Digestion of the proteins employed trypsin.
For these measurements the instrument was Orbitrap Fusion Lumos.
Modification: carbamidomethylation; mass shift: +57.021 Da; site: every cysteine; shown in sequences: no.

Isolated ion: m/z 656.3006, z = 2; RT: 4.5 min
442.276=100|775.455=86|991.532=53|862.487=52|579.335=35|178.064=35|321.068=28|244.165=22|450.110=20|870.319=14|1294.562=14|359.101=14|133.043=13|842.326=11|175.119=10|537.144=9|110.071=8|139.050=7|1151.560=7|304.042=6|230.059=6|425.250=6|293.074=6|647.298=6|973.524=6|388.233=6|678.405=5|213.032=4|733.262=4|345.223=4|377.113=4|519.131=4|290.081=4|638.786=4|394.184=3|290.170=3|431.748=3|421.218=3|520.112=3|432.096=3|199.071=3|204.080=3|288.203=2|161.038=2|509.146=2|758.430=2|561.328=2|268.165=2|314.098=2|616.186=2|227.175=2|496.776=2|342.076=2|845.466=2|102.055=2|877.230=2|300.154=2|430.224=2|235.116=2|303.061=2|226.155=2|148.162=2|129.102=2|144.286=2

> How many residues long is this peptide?
Its length is 11 residues.

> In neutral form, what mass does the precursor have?
The calculation (m/z − 1.00728) × 2 returns 1310.587 Da.

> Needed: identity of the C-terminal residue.
It is arginine (R).

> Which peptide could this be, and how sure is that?
CCESPVHPGLR
How sure: firm

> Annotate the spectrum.
y1 +R: 175.119
y2 +L: 288.203
y3 +G: 345.223
y4 +P: 442.276
y5 +H: 579.335
y5^2: 290.170
y6 +V: 678.405
y7 +P: 775.455
y7^2: 388.233
y8 +S: 862.487
y8^2: 431.748
y9 +E: 991.532
y10 +C: 1151.560
b2 +CC: 321.068
b3 +E: 450.110
b4 +S: 537.144
b6 +PV: 733.262
b7 +H: 870.319
y4-17: 425.250
y7-17: 758.430
y8-17: 845.466
y9-18: 973.524
b2-18: 303.061
b3-18: 432.096
b4-18: 519.131
b5-18: 616.186
a1: 133.043
a2: 293.074
a4: 509.146
a7: 842.326
precursor-18^2: 647.298
PGL internal: 268.165
CE internal: 290.081
CES-18 internal: 359.101
CES internal: 377.113
SPVH internal: 421.218
immonium E: 102.055
immonium H: 110.071

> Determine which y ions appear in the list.
y1, y2, y3, y4, y5, y6, y7, y8, y9 and y10.

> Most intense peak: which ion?
Identity of m/z 442.276: y4 - the last 4 residues (PGLR), charge 1+.

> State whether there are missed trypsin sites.
Missed sites: 0.